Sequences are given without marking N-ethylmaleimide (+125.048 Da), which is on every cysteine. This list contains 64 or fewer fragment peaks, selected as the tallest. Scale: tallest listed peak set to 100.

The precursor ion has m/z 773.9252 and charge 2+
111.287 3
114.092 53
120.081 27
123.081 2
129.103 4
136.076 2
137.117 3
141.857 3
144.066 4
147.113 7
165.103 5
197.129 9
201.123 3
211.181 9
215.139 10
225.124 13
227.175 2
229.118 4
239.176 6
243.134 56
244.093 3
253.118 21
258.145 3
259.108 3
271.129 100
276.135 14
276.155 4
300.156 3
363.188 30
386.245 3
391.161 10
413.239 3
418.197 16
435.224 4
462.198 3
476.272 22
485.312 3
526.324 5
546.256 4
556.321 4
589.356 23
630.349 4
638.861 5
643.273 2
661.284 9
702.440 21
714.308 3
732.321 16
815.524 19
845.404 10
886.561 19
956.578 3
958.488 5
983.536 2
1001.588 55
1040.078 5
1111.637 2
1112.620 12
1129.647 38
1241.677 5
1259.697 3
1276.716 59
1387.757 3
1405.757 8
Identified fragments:
147.113  y1 +K
276.155  y2 +E
363.188  y3 +S
476.272  y4 +L
589.356  y5 +L
702.440  y6 +L
815.524  y7 +L
886.561  y8 +A
1001.588  y9 +D
1129.647  y10 +Q
1276.716  y11 +F
638.861  y11²⁺
1405.757  y12 +E
271.129  b2 +[+42.0106]-VE
418.197  b3 +F
546.256  b4 +Q
661.284  b5 +D
732.321  b6 +A
845.404  b7 +L
958.488  b8 +L
129.103  y1-H2O
258.145  y2-H2O
1111.637  y10-H2O
1112.620  y10-NH3
556.321  y10-H2O²⁺
1259.697  y11-NH3
630.349  y11-NH3²⁺
1387.757  y12-H2O
253.118  b2-H2O
643.273  b5-H2O
714.308  b6-H2O
114.092  a1
243.134  a2
201.123  internal LS
227.175  internal LL
244.093  internal QD
276.135  internal FQ
300.156  internal DAL
391.161  internal FQD
413.239  internal DALL
462.198  internal FQDA
120.081  Imm-F
Peptide call: [+42.0106]-VEFQDALLLLSEK - favoured, 80%
Observed mass: 1545.836 Da

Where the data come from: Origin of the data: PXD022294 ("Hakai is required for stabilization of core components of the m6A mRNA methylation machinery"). Derived from Drosophila melanogaster. Conditions of this sample: strain: S2R+; material: cells; silac mix: Hakai knockdown (heavy) vs lacZ control knockdown (light), forward. The proteins underwent trypsin digestion. Precursors were fragmented using HCD; instrument: Q Exactive Plus.